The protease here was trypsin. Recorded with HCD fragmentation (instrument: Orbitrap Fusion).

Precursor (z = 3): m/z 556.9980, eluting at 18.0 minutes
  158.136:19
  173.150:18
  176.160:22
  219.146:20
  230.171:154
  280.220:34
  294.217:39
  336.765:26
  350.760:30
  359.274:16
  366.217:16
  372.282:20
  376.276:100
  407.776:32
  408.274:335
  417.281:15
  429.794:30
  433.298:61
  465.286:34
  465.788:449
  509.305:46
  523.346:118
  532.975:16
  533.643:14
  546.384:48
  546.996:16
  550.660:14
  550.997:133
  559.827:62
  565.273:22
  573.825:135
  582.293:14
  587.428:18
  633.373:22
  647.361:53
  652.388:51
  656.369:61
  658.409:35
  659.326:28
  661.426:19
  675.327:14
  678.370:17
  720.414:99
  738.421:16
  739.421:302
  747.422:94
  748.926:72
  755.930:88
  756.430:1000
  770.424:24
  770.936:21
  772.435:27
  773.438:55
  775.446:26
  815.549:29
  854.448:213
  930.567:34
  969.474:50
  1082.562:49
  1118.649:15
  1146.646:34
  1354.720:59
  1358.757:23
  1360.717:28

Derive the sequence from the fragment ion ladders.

A neutral mass of 1667.972 Da follows from the precursor at m/z 556.9980 with charge 3+.

y series, C-terminal residue first, counted from water plus a proton (19.018):
y1 376.276: +357.258 = K(+229.16)
y2 523.346: +147.070 = F
y3 652.388: +129.042 = E
y4 739.421: +87.033 = S
y5 854.448: +115.027 = D
y6 969.474: +115.026 = D
y7 1082.562: +113.088 = L/I
From the last y ion to the intact peptide (MH+): 586.42 = K(+229.16) with the terminal +229.16

b ions in order from the N-terminus, measured from a proton (1.007):
b1 587.428: +586.421 = K(+229.16) with the terminal +229.16
b? 930.567: +343.139 = a gap of unknown composition
b? 1146.646: +216.079 = possibly D + T, or E + S
From the end of the b ladder to the whole peptide (MH+, less water): 504.32 = possibly F + K(+229.16)

The peptide (tmt)-K(tmt)LDDSEFK(tmt) is the match, with a theoretical mass of 1667.970 Da. The steps do not tell L from I, so the letters chosen there are not shown by the ladders.

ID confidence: 0.99
Ion assignments: 230.171: intact tag; 294.217: b1^2+; 350.760: b2^2+; 376.276: y1; 408.274: b3^2+; 465.788: b4^2+; 509.305: b5^2+; 523.346: y2; 550.997: precursor-H2O^3+; 573.825: b6^2+; 587.428: b1; 647.361: b7^2+; 652.388: y3; 739.421: y4; 854.448: y5; 930.567: b4; 969.474: y6; 1082.562: y7; 1118.649: a6; 1146.646: b6